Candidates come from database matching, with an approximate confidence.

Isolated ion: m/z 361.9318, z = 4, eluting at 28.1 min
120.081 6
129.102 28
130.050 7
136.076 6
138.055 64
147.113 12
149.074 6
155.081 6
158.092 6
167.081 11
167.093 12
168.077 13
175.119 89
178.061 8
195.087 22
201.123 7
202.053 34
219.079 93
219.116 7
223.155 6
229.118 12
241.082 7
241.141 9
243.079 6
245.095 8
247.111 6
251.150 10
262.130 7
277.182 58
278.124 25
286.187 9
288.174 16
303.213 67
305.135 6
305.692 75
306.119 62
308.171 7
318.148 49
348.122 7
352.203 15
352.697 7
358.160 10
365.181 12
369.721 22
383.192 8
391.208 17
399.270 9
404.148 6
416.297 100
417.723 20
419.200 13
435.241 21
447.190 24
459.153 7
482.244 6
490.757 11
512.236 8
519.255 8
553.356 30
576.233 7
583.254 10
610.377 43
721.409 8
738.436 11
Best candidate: AM[+15.9949]VEEMQGHLKR
Confidence: near certain
Precursor mass error: +1.3 ppm
Intensity explained: 65%
Protein: Transducin beta-like protein 2 (TBL2, Q9Y4P3)
Position in protein: 407-418
Precursor neutral mass: 1443.698 Da
What each peak is: 155.081 (b2-CH4SO) | 158.092 (y1-NH3) | 167.093 (int(GH-CO)) | 175.119 (y1) | 195.087 (int(GH)) | 201.123 (int(VE-CO)) | 219.079 (b2) | 219.116 (int(M[+15.9949]V-CO)) | 223.155 (int(HL-CO)) | 229.118 (int(VE)) | 247.111 (int(M[+15.9949]V)) | 251.150 (int(HL)) | 277.182 (y4(2+)) | 286.187 (y2-NH3) | 303.213 (y2) | 305.692 (y5(2+)) | 308.171 (int(GHL)) | 318.148 (b3) | 358.160 (int(VEE)) | 369.721 (y6(2+)) | 383.192 (b4-CH4SO) | 399.270 (y3-NH3) | 416.297 (y3) | 435.241 (y7(2+)) | 447.190 (b4) | 490.757 (y8-H2O(2+)) | 512.236 (b5-CH4SO) | 553.356 (y4) | 576.233 (b5) | 610.377 (y5) | 721.409 (y6-NH3) | 738.436 (y6)

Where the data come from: Species: Homo sapiens. Enzyme used for proteolysis: trypsin. Frag. method: HCD.